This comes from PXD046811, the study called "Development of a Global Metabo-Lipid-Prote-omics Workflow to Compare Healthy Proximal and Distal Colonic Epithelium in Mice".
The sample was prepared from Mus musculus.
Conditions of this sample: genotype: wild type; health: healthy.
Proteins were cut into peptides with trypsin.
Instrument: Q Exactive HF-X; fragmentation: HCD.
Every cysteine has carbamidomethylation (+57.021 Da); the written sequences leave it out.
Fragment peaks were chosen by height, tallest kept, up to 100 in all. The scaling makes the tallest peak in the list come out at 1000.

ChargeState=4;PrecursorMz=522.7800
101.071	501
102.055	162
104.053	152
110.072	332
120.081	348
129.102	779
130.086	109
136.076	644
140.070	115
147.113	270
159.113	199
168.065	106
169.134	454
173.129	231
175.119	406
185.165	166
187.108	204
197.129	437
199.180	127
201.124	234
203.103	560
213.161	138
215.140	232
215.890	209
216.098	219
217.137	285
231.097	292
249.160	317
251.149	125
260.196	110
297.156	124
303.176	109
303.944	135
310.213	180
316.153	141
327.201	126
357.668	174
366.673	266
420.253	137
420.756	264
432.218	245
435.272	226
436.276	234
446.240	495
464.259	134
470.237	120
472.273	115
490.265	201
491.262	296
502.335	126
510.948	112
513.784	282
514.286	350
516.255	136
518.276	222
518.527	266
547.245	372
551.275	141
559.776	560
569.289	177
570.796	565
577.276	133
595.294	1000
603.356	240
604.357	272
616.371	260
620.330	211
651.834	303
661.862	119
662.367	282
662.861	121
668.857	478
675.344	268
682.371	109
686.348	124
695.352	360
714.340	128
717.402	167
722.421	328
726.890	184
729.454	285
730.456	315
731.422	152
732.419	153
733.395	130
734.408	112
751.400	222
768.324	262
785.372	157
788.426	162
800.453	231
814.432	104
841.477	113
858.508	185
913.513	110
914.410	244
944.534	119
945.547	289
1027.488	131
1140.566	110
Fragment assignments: y1 at 175.119, y3 at 303.176, y4 at 432.218, y5 at 547.245, y6 at 675.344, y7 at 788.426, y9²⁺ at 516.255, y10²⁺ at 559.776, y11²⁺ at 595.294, y12²⁺ at 651.834, y13²⁺ at 695.352, b2 at 216.098, y13-H2O²⁺ at 686.348, b5-NH3 at 569.289, b6-NH3 at 682.371, a1 at 101.071, precursor-H2O⁴⁺ at 518.276, precursor-NH3⁴⁺ at 518.527, imm(E) at 102.055
Call: QSLKELSLASNELKDEGAR
Certainty: 99%
Other contenders: none
Mods: none | Monoisotopic mass: 2087.0859 Da | Precursor error: +2.4 ppm | Protein: Ribonuclease inhibitor (Rnh1, Q91VI7) | Organism: Mus musculus | Measured neutral mass: 2087.091 Da | Order taken from the database: Q1-S2, L3-L6, N11-E12, G17-A18